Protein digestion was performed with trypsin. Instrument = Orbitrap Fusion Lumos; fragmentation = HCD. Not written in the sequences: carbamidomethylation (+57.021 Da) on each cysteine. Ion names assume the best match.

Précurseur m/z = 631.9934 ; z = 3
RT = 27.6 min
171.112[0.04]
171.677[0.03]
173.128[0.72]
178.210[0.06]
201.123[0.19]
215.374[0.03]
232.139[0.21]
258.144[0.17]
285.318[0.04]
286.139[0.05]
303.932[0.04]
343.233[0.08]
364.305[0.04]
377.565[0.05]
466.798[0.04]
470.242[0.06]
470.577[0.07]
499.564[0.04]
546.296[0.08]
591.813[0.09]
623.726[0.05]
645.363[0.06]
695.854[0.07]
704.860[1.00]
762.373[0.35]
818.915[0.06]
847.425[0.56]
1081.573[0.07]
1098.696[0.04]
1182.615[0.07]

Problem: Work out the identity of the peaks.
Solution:
| m/z | ion |
|---|---|
| 232.139 | y2 +GR |
| 546.296 | y5 +AKD |
| 645.363 | y6 +V |
| 1081.573 | y10 |
| 1182.615 | y11 +T |
| 591.813 | y11²⁺ |
| 704.860 | y13²⁺ +PE |
| 762.373 | y14²⁺ +D |
| 818.915 | y15²⁺ +I |
| 847.425 | y16²⁺ +G |
| 201.123 | b2 +SL |
| 258.144 | b3 +G |
| 695.854 | y13-H2O²⁺ |
| 173.128 | a2 |
| 171.112 | int LG |
| 286.139 | int GID |

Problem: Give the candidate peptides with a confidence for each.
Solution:
  SLGIDPETGHEIVAKDGR | high

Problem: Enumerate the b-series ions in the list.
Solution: b2 and b3.

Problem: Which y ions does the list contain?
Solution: y2, y5, y6, y10, y11, y13, y14, y15 and y16.